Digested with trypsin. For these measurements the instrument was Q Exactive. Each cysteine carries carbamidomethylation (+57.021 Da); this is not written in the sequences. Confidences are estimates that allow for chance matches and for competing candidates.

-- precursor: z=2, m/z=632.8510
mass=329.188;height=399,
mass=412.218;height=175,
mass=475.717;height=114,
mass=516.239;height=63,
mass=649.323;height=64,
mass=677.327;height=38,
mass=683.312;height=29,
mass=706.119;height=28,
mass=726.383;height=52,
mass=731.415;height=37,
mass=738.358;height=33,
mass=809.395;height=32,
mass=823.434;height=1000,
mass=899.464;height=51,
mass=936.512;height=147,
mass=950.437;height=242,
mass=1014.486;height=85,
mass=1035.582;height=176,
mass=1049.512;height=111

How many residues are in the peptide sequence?
It contains 11 residues.

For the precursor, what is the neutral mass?
Mass (neutral) 1263.687 Da, computed as (m/z − 1.00728) × 2.

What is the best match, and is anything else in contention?
TQVIPPLPEDR, 99%

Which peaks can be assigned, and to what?
823.434 y7; 329.188 b3; 1035.582 y9; 412.218 y7²⁺; 936.512 y8; 649.323 internal PPLPED; 516.239 y4; 726.383 y6

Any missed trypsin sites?
None were missed.